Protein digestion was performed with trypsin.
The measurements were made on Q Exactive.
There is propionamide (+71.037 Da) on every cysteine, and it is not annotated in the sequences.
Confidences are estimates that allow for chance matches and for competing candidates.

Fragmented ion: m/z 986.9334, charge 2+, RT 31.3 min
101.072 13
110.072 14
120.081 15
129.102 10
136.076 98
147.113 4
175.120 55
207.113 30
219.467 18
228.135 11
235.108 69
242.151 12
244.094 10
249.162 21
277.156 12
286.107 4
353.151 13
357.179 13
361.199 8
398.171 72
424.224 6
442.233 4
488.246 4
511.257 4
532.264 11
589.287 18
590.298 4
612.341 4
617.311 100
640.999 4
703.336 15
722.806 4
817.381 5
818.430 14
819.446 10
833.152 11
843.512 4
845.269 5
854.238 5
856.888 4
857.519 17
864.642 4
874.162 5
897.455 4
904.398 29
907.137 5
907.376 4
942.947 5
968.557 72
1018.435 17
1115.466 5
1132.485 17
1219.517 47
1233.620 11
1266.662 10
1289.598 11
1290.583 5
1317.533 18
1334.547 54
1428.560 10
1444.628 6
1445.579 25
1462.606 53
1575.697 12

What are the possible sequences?
1. SFYIQDSNNSNNGGNWR | 99%

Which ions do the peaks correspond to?
136.076 immonium Y, 398.171 b3, 235.108 b2, 175.120 y1, 1334.547 y12, 1462.606 y13, 1219.517 y11, 207.113 a2, 904.398 y8, 1445.579 y13-NH3, 249.162 internal-YI-CO, 1317.533 y12-NH3, 589.287 y5, 1018.435 y9, 1132.485 y10, 703.336 y6, 120.081 immonium F, 357.179 internal-IQD, 101.072 immonium Q, 242.151 internal-IQ, 277.156 internal-YI, 1575.697 y14, 532.264 y4, 244.094 internal-QD, 361.199 y2, 424.224 internal-FYI, 1115.466 y10-NH3, 817.381 y7, 722.806 y13-H2O++, 511.257 b4

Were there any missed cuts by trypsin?
No, none.